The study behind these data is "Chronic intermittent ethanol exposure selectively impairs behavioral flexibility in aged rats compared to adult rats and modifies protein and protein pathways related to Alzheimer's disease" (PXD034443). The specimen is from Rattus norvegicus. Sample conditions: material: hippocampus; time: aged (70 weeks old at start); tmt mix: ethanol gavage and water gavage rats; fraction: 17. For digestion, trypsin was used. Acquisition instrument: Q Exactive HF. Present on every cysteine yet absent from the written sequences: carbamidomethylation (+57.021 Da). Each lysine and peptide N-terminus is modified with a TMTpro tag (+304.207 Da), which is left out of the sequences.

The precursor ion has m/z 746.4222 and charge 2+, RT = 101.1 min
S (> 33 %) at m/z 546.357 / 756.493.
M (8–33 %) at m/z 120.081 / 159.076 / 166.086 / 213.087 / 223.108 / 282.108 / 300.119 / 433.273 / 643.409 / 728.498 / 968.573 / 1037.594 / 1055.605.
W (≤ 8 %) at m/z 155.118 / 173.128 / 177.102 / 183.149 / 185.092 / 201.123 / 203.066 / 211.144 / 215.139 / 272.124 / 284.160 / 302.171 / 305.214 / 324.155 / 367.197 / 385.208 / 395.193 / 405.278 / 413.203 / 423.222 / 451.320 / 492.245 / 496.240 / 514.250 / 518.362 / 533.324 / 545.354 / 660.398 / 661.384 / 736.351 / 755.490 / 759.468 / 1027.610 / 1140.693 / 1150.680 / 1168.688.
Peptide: QLPLPDSITGF (confidence 99%)
Elemental formula: C63[13C]7H111N13[15N]2O20
Calculated mass: 1490.8305 Da
Explained intensity: 91%
Bonds covered: 9 of 10
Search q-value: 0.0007
Neutral mass: 1490.830 Da
Cleavage: one end was not made by the enzyme
Residues the ladder does not order: P5-D6
Fragment ions: [(166.086, "y1"), (223.108, "y2"), (324.155, "y3"), (736.351, "y7"), (433.273, "b1"), (546.357, "b2"), (643.409, "b3"), (756.493, "b4"), (968.573, "b6"), (1055.605, "b7"), (1168.688, "b8"), (1037.594, "b7-H2O"), (1150.680, "b8-H2O"), (405.278, "a1"), (518.362, "a2"), (728.498, "a4"), (1027.610, "a7"), (1140.693, "a8"), (159.076, "int TG"), (173.128, "int SI-CO"), (183.149, "int LP-CO"), (185.092, "int PD-CO"), (201.123, "int SI"), (203.066, "int DS"), (211.144, "int LP"), (213.087, "int PD"), (215.139, "int IT"), (282.108, "int PDS-H2O"), (284.160, "int SIT-H2O"), (300.119, "int PDS"), (302.171, "int SIT"), (413.203, "int LPDS"), (423.222, "int PLPD"), (514.250, "int PDSIT"), (120.081, "imm F"), (305.214, "whole tag")]